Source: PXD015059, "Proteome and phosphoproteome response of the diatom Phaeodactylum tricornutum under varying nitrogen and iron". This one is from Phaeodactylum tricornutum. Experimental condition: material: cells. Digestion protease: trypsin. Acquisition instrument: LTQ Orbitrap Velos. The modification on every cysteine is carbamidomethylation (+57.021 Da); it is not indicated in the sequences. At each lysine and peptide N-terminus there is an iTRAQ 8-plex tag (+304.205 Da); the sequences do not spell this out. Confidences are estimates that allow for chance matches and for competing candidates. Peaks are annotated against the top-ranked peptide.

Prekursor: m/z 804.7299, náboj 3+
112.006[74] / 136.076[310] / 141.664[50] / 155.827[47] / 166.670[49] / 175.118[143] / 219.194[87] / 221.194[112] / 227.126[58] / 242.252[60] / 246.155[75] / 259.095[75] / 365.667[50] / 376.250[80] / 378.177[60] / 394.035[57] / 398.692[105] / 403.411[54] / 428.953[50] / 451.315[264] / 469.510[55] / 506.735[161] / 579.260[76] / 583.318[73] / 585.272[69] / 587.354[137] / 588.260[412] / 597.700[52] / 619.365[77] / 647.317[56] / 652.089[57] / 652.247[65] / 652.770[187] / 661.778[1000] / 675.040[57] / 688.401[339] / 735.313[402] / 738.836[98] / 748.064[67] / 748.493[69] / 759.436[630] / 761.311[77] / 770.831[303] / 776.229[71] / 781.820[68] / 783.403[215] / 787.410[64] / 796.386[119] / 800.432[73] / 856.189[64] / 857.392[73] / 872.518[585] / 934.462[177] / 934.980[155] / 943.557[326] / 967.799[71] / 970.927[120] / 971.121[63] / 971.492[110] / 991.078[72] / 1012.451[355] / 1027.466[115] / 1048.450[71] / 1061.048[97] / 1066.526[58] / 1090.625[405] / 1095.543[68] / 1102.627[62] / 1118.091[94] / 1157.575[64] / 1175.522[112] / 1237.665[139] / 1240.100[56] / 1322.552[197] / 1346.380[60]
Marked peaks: 136.076 = immonium Y | 175.118 = y1 | 246.155 = y2 | 376.250 = b1 | 587.354 = y5 | 688.401 = y6 | 759.436 = y7 | 796.386 = b5 | 872.518 = y8 | 943.557 = y9 | 1012.451 = b7 | 1090.625 = y10 | 1175.522 = b8 | 1237.665 = y11 | 1322.552 = b9
Match: ASDAM[Oxidation]TDYM[Oxidation]FALATDLLAR [99%]
Modified residues: oxidation on M5 and oxidation on M9; Chemical formula: C97[13C]7H166N25[15N]O35S2; Intensity explained: 37%; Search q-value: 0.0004; Protein match: Methyltransferase domain-containing protein (PTTT1_LOCUS41495, A0A8J9SFU0); Location: 69-87; Order not fixed by the main ion series: S2-M5, T6-D7, D15-L17